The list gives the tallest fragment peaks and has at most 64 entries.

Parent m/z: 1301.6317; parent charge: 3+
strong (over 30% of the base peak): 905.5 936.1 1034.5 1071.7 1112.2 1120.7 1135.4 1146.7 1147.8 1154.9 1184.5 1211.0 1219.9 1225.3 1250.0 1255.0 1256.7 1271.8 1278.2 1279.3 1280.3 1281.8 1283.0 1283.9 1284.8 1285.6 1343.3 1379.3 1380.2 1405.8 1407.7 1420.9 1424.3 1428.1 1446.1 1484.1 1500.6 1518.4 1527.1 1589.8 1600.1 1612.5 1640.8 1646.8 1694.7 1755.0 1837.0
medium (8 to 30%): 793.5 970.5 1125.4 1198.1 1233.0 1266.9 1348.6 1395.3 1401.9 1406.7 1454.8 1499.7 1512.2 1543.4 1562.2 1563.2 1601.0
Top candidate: DIRPEAVPEIVSVLQDWC[Carbamidomethyl]TGC[Carbamidomethyl]EAMLQSIETQISK
Probability: 0.90
Modified residues: carbamidomethylation on C18 and carbamidomethylation on C21; Theoretical neutral mass: 3901.8900 Da; Mass error: -4.3 ppm; Bond coverage: 10 of 33; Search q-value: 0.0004
Peak assignments:
  905.5 y8
  1146.7 y10
  1348.6 y12
  1071.7 y18^2
  1250.0 y21^2
  1562.2 y27^2
  1646.8 y29^2
  1120.7 b10
  1405.8 b13
  1278.2 b22^2
  1379.3 b24^2
  1499.7 b26^2
  1543.4 b27^2
  1600.1 b28^2
  1147.8 y10 isotope
  1406.7 b13 isotope

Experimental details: The sample was prepared from Magallana gigas. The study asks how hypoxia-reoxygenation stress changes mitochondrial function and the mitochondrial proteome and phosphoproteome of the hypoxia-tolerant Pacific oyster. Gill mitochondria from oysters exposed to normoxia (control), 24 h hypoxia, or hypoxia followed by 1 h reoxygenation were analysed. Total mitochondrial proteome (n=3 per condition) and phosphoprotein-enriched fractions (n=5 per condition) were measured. The digestion used trypsin. The fragment scans are low resolution (about ±0.5 m/z).